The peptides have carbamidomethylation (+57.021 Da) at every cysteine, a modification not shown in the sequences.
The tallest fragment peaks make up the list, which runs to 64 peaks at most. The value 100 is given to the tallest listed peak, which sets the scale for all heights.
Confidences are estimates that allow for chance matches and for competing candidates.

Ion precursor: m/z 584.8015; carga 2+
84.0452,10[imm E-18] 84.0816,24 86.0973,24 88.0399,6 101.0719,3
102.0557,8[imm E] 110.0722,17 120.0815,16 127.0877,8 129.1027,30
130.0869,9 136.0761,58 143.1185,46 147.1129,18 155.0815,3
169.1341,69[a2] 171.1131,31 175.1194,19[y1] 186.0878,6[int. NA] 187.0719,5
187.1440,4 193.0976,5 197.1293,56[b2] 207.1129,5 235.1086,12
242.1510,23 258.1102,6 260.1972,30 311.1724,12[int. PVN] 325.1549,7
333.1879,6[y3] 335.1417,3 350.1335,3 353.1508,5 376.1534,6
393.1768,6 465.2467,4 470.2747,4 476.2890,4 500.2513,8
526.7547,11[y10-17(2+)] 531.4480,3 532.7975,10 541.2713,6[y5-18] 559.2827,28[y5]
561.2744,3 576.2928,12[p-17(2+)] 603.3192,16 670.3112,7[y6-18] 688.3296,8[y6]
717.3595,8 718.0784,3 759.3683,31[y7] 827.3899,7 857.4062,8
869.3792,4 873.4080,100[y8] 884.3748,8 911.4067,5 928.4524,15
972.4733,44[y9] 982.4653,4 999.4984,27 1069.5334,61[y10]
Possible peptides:
#1 VPVNAT[+27.9949]PESAR, probability 0.90
PTMs: formylation on T6 | Precursor mass error: +0.0 ppm

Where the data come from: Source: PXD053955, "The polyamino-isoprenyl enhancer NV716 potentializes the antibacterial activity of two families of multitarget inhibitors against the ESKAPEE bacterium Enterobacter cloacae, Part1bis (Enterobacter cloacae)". The sample under study is from Enterobacter cloacae. Experimental condition: strain: ATCC 23355; material: cell lysate; extract: streptavidin enrichment of click-labelled proteins. Cleaved with trypsin. Mass spectrometer: Q Exactive Plus. The peak lists were processed by MaxQuant, which moves fragments of known charge to their 1+ m/z.